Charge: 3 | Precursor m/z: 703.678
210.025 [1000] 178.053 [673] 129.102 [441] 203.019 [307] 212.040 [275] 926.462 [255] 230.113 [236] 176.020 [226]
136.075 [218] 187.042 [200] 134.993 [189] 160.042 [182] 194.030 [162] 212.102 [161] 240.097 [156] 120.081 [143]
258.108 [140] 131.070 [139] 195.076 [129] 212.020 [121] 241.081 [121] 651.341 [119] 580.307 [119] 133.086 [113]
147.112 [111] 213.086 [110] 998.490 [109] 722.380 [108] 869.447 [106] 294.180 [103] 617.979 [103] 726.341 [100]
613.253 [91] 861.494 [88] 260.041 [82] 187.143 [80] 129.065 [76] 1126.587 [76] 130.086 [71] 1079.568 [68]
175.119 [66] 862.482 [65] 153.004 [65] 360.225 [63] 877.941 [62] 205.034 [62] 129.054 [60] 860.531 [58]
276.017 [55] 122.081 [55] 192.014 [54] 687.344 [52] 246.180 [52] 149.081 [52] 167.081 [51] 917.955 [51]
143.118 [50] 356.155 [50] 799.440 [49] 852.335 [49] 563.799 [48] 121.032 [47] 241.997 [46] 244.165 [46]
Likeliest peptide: QEPGSNQEIKEFAAGYNVK
How sure: 99%
Modifications: none; Elemental formula: C92H141N25O32; Theoretical neutral mass: 2108.0174 Da; Backbone bonds with an ion: 12 of 18; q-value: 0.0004
Ions assigned:
129.102 y1-H2O
926.462 y17++
230.113 a2
136.075 imm. Y
240.097 b2-H2O
120.081 imm. F
258.108 b2
241.081 b2-NH3
651.341 y6
580.307 y5
147.112 y1
998.490 y9
722.380 y7
869.447 y8
617.979 y17+++
613.253 b6
1126.587 y10
130.086 y1-NH3
360.225 y3
877.941 y16++
246.180 y2
917.955 y17-NH3++
356.155 int(PGSN)
852.335 b8-H2O
563.799 y10++

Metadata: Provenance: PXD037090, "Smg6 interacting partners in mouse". Source species: Mus musculus. Conditions of this sample: material: testis lysate; treatment: immunoprecipitation with anti-SMG6. Digestion: trypsin. Mass spectrometer: LTQ Orbitrap Elite. Fragmentation method: HCD.